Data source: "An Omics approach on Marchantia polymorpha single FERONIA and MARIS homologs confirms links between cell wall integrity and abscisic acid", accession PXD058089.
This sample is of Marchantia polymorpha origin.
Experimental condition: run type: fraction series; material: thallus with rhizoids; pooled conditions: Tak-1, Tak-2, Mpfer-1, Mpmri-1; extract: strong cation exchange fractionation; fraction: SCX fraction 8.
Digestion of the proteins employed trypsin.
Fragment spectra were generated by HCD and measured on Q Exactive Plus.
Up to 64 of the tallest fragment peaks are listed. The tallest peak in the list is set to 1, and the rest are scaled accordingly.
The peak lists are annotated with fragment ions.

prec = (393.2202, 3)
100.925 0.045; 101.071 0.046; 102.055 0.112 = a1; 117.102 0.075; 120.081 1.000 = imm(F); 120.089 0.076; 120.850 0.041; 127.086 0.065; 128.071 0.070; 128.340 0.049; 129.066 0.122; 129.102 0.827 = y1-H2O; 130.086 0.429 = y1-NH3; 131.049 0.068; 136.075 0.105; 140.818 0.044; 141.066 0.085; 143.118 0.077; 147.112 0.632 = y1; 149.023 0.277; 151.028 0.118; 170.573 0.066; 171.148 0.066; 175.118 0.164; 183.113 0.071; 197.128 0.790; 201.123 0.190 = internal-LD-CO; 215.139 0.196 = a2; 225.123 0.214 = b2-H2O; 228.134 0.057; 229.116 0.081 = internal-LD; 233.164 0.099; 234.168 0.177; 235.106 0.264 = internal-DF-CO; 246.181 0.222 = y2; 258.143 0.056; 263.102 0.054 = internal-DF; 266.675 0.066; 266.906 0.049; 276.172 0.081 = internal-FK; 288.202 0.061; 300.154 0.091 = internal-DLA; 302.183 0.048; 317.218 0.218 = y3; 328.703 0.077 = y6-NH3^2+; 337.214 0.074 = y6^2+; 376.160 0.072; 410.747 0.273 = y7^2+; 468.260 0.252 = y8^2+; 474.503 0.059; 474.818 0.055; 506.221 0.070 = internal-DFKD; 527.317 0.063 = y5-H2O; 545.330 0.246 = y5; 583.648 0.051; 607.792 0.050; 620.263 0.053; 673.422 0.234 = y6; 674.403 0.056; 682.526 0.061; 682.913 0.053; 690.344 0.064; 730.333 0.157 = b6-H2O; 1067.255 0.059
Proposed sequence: ELDFKDLAVK, 99%
Modified residues: none | Chemical formula: C54H88N12O17 | Monoisotopic mass: 1176.6390 Da | Intensity explained: 62% | Cleavages seen: 7 of 9 | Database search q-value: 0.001 | Observed mass: 1176.639 Da | Residues the ladder does not order: E1-L2, D6-L7